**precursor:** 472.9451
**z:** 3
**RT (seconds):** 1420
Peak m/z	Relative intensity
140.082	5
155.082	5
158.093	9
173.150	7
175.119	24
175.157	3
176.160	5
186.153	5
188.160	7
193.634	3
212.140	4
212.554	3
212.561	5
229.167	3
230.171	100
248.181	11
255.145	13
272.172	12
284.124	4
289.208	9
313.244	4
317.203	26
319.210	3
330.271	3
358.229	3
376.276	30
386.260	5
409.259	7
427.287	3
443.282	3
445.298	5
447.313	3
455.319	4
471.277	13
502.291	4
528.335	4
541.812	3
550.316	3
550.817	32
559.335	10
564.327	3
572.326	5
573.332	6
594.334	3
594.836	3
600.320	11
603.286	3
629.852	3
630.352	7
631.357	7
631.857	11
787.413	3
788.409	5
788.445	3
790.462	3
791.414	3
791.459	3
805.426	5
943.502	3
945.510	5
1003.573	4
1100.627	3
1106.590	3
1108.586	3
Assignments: 175.119 [y1 +R]; 272.172 [y2 +P]; 409.259 [y5(2+) +TSK(tmt)]; 1003.573 [y7 +GE]; 502.291 [y7(2+)]; 1100.627 [y8 +P]; 550.817 [y8(2+)]; 317.203 [b1 +(tmt)-S]; 471.277 [b3 +PG]; 600.320 [b4 +E]; 573.332 [b7(2+) +TSK(tmt)]; 158.093 [y1-17]; 255.145 [y2-17]; 541.812 [y8-18(2+)]; 564.327 [b7-18(2+)]; 289.208 [a1]; 386.260 [a2]; 443.282 [a3]; 572.326 [a4]; 284.124 [PGE internal]; 230.171 [tag ion]
Likeliest peptide: (tmt)-SPGETSK(tmt)PR
Probability: 99%
Other candidates: none close
Chemical formula: C55[13C]8H107N15[15N]2O19
Mass error: -0.2 ppm
Bonds covered: 6 of 8
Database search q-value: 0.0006
Order not shown by the fragments: T5-K7

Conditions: Sample: Mus musculus. Sample conditions: material: liver. Proteolytic enzyme: trypsin. The instrument in this experiment was Q Exactive HF.